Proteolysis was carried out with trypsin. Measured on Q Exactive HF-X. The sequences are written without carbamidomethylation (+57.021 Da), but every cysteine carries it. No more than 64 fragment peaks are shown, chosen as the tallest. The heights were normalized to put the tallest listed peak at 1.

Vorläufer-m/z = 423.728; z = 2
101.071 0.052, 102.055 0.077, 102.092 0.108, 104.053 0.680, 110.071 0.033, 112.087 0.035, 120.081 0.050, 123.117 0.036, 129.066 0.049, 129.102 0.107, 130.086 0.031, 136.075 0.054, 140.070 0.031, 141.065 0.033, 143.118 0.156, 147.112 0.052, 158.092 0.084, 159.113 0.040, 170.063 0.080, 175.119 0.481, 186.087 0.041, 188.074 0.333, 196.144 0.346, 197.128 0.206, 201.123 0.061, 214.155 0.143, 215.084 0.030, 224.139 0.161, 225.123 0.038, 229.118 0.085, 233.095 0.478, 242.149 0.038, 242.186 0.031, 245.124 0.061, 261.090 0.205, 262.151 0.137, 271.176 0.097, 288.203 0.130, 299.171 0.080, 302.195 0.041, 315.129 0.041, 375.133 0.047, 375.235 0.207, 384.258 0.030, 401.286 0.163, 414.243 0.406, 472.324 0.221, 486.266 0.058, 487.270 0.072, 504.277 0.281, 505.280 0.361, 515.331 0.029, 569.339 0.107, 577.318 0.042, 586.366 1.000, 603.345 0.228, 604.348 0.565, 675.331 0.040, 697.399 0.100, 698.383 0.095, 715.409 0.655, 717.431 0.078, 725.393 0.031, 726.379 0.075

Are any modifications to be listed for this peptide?
Negative.

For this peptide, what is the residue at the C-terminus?
Residue: arginine (R).

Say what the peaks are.
175.119 y1
288.203 y2
401.286 y3
472.324 y4
586.366 y5
715.409 y6
261.090 b2
375.133 b3
158.092 y1-NH3
271.176 y2-NH3
384.258 y3-NH3
569.339 y5-NH3
697.399 y6-H2O
698.383 y6-NH3
233.095 a2
186.087 internal NA
299.171 internal NAL
315.129 internal ENA
102.055 imm(E)
104.053 imm(M)
112.087 imm(R-NH3)

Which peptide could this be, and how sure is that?
- MENALIR: confident, 99%

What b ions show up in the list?
b2 and b3.

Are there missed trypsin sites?
No.

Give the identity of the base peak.
Peak m/z 586.366 -> y5: the last 5 residues (NALIR), charge 1+.